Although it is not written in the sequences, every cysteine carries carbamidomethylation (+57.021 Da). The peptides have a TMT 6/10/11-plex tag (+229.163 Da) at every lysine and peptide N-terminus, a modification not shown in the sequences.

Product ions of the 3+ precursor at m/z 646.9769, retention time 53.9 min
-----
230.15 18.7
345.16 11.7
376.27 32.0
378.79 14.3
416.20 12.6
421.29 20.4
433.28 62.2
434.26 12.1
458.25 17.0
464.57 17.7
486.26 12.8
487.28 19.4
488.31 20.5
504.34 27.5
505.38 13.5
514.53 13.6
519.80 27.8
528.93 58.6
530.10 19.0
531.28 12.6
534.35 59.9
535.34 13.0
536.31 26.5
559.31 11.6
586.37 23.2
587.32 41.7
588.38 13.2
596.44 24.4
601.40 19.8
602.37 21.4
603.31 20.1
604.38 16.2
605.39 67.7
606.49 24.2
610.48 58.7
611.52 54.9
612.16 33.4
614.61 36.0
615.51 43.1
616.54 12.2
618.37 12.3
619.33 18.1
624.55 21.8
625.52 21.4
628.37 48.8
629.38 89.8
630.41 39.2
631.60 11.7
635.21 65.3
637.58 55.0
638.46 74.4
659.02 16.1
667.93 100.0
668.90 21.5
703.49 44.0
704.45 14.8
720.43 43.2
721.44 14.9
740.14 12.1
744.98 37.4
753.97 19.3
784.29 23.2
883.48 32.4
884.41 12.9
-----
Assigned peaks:
376.27,y1
433.28,y2
534.35,y3
605.39,y4
720.43,y5
883.48,y6
487.28,b2
784.29,b4
421.29,b5^2+
528.93,b7^2+
610.48,b8^2+
667.93,b9^2+
703.49,b10^2+
753.97,b11^2+
601.40,b8-H2O^2+
619.33,a3
434.26,y2 isotope
535.34,y3 isotope
606.49,y4 isotope
721.44,y5 isotope
884.41,y6 isotope
Ranking: {"CPCHGSQYDATGK": 0.99}
Modified residues: only the fixed ones
Chemical formula: C75[13C]8H129N21[15N]2O26S2
Monoisotopic mass: 1937.9130 Da
Precursor mass error: -2.1 ppm
Explained intensity: 39%
Bonds covered: 9 of 12
Protein: Cytochrome b6-f complex iron-sulfur subunit (petC, Q31NV7)
Residues: 126-138
Protein's organism: Synechococcus elongatus
Measured neutral mass: 1937.909 Da
Order not fixed by the main ion series: C1-P2, C3-H4, S6-Q7

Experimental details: The sample originates from Synechococcus elongatus PCC 7942 = FACHB-805. Sample conditions: strain: PCC 7942; time: dawn; extract: soluble supernatant fraction. Protease for the digest: trypsin. Instrument: Orbitrap Fusion Lumos, CID. Fragments were measured at unit resolution, so match them within 0.5 m/z.